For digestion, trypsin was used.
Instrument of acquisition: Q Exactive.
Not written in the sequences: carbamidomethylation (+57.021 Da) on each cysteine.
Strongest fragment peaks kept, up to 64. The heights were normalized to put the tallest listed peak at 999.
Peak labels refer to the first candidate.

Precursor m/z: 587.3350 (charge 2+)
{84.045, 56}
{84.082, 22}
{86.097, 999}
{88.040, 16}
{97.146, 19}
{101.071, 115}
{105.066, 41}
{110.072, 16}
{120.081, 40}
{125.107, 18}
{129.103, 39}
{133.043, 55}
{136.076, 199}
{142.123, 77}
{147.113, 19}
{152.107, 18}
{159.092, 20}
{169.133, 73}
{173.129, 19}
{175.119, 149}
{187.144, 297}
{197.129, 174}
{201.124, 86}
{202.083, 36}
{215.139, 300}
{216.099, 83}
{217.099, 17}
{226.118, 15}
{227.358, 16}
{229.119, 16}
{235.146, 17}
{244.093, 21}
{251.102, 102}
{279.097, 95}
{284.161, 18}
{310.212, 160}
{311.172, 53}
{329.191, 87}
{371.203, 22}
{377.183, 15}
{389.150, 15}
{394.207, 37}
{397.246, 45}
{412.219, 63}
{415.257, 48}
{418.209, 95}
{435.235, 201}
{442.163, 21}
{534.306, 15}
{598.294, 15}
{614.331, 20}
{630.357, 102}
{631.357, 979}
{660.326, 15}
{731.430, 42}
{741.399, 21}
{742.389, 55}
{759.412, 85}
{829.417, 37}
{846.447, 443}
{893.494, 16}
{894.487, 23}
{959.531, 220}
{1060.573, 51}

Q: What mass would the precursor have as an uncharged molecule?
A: Applying (m/z − 1.00728) × 2 yields 1172.655 Da.

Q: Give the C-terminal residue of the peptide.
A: R, arginine.

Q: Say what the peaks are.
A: 86.097 immonium L/I, 631.357 y5, 846.447 y7, 215.139 b2, 187.144 a2, 959.531 y8, 435.235 y3, 136.076 immonium Y, 197.129 b2-H2O, 310.212 b3-H2O, 175.119 y1, 101.071 immonium Q, 418.209 y3-NH3, 201.124 internal IS, 759.412 y6, 216.099 internal SQ, 412.219 internal SQPV, 84.045 immonium Q-NH3, 742.389 y6-NH3, 1060.573 y9, 415.257 b4, 397.246 b4-H2O, 829.417 y7-NH3, 614.331 y5-NH3, 173.129 internal IS-CO, 217.099 internal SQ isotope, 226.118 internal QP, 534.306 y4

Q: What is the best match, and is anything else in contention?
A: {"LTISQPVPYR": "almost certain, 99%"}

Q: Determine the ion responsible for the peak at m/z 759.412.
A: The annotation at m/z 759.412 is y6, which stands for the last 6 residues (QPVPYR), charge 1+.

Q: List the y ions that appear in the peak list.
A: y1, y3, y4, y5, y6, y7, y8 and y9.

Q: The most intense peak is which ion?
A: Peak m/z 86.097 -> immonium L/I: the immonium ion of leucine or isoleucine.